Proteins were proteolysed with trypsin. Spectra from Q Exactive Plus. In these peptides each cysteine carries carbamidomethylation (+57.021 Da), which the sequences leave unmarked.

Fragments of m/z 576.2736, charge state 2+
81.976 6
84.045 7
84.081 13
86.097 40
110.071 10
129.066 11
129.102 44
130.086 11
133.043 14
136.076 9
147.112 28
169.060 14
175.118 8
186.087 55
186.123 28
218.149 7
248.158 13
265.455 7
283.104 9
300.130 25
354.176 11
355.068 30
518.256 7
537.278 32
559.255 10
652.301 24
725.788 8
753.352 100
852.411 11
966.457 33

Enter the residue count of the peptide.
Its length is 10 residues.

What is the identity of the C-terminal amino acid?
Arginine [R].

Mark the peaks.
84.045 → Imm-Q-NH3
169.060 → b2-NH3
175.118 → y1
186.087 → b2
283.104 → b3-NH3
300.130 → b3
537.278 → y4
652.301 → y5
753.352 → y6
852.411 → y7
966.457 → y8

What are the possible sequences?
GQNVTDTNFR (0.99)

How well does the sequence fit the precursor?
The calculated m/z comes out at 576.2756, for an error of -3.5 ppm.

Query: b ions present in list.
b2 and b3.

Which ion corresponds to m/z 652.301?
m/z 652.301 represents y5, namely the last 5 residues (DTNFR), charge 1+.

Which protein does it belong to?
Pre-rRNA-processing protein Ipi1 N-terminal domain-containing protein (NEZAVI_LOCUS15759, A0A9P0HTT7), residues 29 to 38.